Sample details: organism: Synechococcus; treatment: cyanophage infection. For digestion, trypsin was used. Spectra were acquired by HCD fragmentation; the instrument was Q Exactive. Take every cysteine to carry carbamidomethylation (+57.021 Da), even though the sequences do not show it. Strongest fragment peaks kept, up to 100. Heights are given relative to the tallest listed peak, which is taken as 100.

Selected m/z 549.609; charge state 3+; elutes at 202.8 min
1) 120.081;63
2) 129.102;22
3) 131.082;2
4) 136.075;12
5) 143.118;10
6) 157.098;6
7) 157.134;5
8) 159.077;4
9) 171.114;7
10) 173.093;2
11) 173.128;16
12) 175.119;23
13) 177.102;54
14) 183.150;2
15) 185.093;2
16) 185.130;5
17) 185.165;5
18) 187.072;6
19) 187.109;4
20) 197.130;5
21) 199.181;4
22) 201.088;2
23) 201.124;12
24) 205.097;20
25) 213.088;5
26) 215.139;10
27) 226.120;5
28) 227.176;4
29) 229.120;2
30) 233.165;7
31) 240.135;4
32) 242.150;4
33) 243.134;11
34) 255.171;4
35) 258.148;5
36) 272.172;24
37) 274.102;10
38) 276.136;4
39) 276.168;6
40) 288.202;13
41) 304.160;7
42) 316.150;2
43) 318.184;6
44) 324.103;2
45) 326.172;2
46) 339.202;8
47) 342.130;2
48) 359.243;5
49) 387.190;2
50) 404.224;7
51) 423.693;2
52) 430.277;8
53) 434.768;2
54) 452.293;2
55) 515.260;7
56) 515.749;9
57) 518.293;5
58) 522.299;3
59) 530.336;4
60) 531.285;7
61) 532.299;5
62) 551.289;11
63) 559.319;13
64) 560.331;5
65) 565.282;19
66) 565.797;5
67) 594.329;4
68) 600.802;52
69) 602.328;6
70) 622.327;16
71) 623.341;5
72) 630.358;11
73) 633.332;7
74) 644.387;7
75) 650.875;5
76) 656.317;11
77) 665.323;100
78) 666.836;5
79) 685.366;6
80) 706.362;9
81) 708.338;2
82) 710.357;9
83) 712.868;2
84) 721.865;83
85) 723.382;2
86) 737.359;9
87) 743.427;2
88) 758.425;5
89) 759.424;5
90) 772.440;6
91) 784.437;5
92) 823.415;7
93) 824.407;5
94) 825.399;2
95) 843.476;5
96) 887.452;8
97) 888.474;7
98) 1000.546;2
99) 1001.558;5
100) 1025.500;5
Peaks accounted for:
175.119: y1 +R
276.168: y2 +T
404.224: y3 +Q
551.289: y4 +F
622.327: y5 +A
423.693: y7++ +SD(na)
515.749: y9++ +AL
565.282: y10++ +V
600.802: y11++ +A
665.323: y12++ +E
721.865: y13++ +I
205.097: b2 +GF
318.184: b3 +I
888.474: b9
1025.500: b10 +D(na)
656.317: y12-H2O++
712.868: y13-H2O++
177.102: a2
143.118: AV-CO internal
157.134: AL-CO internal
171.114: AV internal
173.093: EA-CO internal
173.128: LS-CO internal
185.130: AL internal
201.088: EA internal
201.124: LS internal
215.139: IE-CO internal
242.150: AVA internal
243.134: IE internal
276.136: FQ internal
120.081: F immonium
Assignment: GFIEAVALSDAFQTR, carrying a sodium ion in place of a proton (+21.982 Da) at an undetermined site [probable]